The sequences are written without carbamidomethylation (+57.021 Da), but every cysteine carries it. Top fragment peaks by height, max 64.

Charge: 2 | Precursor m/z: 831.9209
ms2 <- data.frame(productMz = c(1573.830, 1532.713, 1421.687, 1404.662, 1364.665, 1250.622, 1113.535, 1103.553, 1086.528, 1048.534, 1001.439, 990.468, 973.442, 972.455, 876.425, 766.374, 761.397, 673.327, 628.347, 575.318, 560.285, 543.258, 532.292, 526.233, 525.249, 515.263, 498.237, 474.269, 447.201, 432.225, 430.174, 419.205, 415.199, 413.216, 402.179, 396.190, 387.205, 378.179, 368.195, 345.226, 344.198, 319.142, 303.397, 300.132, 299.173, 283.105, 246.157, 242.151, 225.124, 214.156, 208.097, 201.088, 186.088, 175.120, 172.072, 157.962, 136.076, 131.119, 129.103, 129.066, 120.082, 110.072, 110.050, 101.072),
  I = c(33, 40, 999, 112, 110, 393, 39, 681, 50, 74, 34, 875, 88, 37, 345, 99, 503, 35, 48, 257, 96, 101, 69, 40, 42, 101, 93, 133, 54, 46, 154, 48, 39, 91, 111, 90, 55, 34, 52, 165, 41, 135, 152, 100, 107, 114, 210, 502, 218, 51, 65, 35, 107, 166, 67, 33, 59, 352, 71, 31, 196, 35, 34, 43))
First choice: IQGNFLNDWTEVAR
Estimated confidence: almost certain
Calculated monoisotopic mass: 1661.8162 Da
Backbone bonds with an ion: 12 of 13
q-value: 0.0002
From protein: Probable enoyl-CoA hydratase, mitochondrial (Echs1, Q7JR58)
Measured neutral mass: 1661.827 Da
Order not shown by the fragments: I1-Q2
Interpreted peaks:
y12	1421.687
y8	990.468
y9	1103.553
y6	761.397
b2	242.151
y10	1250.622
y7	876.425
y5	575.318
b2-NH3	225.124
y2	246.157
F immonium	120.082
y1	175.120
y3	345.226
internal GNF	319.142
y4	474.269
y12-NH3	1404.662
y11	1364.665
b3	299.173
internal QG	186.088
b5-NH3	543.258
internal QGN	300.132
y13-H2O^2	766.374
b5	560.285
b4	413.216
b4-NH3	396.190
y8-NH3	973.442
a5	532.292
internal GN	172.072
internal QGNF	447.201
a2	214.156
y9-NH3	1086.528
internal GNFL	432.225
Q immonium	101.072
y13-NH3	1532.713
y8-H2O	972.455

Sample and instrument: Species: Drosophila melanogaster. Proteolysis was carried out with trypsin. These are HCD spectra.